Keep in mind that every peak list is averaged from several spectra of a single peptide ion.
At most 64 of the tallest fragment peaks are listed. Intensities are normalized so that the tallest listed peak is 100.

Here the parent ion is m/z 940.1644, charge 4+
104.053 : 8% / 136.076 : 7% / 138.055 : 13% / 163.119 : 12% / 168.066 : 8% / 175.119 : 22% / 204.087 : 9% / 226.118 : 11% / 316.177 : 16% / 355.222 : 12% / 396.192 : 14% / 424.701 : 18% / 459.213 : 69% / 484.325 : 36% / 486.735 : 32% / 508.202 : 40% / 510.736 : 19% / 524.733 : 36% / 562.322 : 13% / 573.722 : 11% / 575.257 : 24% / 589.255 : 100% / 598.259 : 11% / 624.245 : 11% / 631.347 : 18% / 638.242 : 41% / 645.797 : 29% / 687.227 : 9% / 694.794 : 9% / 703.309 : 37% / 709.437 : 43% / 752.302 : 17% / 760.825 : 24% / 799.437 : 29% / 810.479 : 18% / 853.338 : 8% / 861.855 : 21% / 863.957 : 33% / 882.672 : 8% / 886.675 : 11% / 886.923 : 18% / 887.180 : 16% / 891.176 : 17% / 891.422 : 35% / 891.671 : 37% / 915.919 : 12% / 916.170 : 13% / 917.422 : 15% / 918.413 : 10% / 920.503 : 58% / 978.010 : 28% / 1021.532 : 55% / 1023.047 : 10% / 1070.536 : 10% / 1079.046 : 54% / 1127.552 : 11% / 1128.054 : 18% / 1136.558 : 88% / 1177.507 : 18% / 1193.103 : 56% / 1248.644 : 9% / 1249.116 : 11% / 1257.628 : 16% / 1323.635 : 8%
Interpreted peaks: 175.119 = y1, 484.325 = y4, 709.437 = y6, 355.222 = y6²⁺, 810.479 = y7, 799.437 = y14²⁺, 863.957 = y15²⁺, 920.503 = y16²⁺, 978.010 = y17²⁺, 1021.532 = y18²⁺, 1079.046 = y19²⁺, 1136.558 = y20²⁺, 1193.103 = y21²⁺, 1257.628 = y22²⁺, 562.322 = b3, 687.227 = b9²⁺, 1070.536 = y19-NH3²⁺, 1127.552 = y20-H2O²⁺, 1128.054 = y20-NH3²⁺, 1249.116 = y22-NH3²⁺, 631.347 = b4-H3PO4, 316.177 = b4-H3PO4²⁺, 396.192 = b5-H3PO4²⁺, 424.701 = b6-H3PO4²⁺, 508.202 = b7-H3PO4²⁺, 573.722 = b8-H3PO4²⁺, 638.242 = b9-H3PO4²⁺, 752.302 = b11-H3PO4²⁺, 226.118 = PQ internal, 104.053 = Imm-M
Hits:
1. (itraq4)-RNFS(ph)C(cam)GS(ph)MELDDSDLESLRQSSETPQPVLR - 99%
Protein match: Pleckstrin homology-like domain family B member 2 (Phldb2, Q8K1N2)
Protein positions: 377-406
Stretches of unproven order: R1-F3, S4-M8, S17-E23, P25-Q26, P27-L29

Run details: Sample origin: Mus musculus. Fragmentation type: HCD.